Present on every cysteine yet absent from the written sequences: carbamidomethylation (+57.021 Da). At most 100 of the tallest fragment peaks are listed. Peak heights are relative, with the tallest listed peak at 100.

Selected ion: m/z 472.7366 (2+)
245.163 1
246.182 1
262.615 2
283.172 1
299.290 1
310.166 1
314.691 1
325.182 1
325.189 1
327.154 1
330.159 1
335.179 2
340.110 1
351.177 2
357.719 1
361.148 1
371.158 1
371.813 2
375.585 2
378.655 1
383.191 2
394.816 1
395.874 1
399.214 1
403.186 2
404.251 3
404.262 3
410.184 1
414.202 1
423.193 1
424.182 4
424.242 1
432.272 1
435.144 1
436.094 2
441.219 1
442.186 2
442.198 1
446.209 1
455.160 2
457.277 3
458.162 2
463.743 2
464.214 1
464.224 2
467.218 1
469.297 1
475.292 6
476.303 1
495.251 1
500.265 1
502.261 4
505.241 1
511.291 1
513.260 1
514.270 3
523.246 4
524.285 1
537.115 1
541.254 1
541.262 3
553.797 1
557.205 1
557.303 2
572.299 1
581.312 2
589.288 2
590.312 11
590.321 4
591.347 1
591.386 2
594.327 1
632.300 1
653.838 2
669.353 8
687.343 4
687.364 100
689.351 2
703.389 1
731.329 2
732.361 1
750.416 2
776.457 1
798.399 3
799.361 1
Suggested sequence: EQPDAGTVK
How sure: very strong, 99%
Next best: none found
Formula: C39H65N11O16
Precursor error: -2.6 ppm
Intensity explained: 56%
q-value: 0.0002
Protein: Energy-dependent translational throttle protein EttA (ettA, Q9A6E6)
Precursor neutral mass: 943.459 Da
Residues whose order the peaks leave open: E1-Q2, G6-T7, V8-K9
Labelled peaks:
  246.182 y2
  335.179 y7-H2O²⁺
  399.214 y8-H2O²⁺
  404.251 y4
  457.277 y5-H2O
  464.224 precursor-NH3²⁺
  475.292 y5
  541.262 internal-PDAGTV
  572.299 y6-H2O
  590.312 y6
  669.353 y7-H2O
  687.364 y7
  798.399 y8-NH3

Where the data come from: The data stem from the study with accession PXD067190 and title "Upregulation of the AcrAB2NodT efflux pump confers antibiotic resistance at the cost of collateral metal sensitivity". The sample analysed here came from Caulobacter vibrioides. Sample details: material: whole cells (total protein fraction). Digestion: trypsin. MS instrument: timsTOF Pro.